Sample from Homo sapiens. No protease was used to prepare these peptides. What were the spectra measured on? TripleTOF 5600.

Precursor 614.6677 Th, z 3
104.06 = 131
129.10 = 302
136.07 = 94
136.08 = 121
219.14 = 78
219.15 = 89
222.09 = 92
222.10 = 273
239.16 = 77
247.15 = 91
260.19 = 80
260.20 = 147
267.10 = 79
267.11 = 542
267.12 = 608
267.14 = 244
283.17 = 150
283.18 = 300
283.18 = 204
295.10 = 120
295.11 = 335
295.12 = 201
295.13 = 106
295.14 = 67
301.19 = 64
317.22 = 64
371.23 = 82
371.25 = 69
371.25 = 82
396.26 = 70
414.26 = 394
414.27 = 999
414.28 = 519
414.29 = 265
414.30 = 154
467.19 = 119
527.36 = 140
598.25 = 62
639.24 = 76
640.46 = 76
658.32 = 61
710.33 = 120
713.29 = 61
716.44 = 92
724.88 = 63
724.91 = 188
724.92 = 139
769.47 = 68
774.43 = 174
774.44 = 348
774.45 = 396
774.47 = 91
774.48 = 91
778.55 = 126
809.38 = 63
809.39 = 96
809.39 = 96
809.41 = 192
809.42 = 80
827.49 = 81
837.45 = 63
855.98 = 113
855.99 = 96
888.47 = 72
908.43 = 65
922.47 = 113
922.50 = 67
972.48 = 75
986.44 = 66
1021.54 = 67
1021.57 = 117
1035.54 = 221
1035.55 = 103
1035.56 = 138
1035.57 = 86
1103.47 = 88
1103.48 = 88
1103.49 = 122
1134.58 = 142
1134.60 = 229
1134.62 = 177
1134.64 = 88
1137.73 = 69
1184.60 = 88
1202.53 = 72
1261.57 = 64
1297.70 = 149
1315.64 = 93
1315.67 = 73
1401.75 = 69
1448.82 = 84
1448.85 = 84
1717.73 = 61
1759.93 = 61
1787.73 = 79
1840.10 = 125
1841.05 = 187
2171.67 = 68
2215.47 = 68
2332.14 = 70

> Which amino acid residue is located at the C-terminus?
Leucine or isoleucine, i.e. L/I.

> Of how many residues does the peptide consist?
Number of residues: 16.

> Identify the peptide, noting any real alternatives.
MYVFGDFKDVLIPGKL
Est. probability: 99%

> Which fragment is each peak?
104.06,imm M
260.19,y2
267.11,a2
283.18,PGK internal
295.11,b2
317.22,y3
396.26,y4-H2O
414.27,y4
467.19,FGDF internal
527.36,y5
598.25,b5
640.46,y6
658.32,b11^2
713.29,b6
724.91,y13^2
774.44,y14^2
855.98,b15^2
1103.48,b9
1202.53,b10
1315.64,b11
1448.82,y13

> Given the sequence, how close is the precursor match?
Theoretical m/z 614.6672; mass error +0.8 ppm.

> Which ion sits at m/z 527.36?
That's y5 at m/z 527.36, in other words the last 5 residues (IPGKL), charge 1+.

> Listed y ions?
y2, y3, y4, y5, y6, y13 and y14.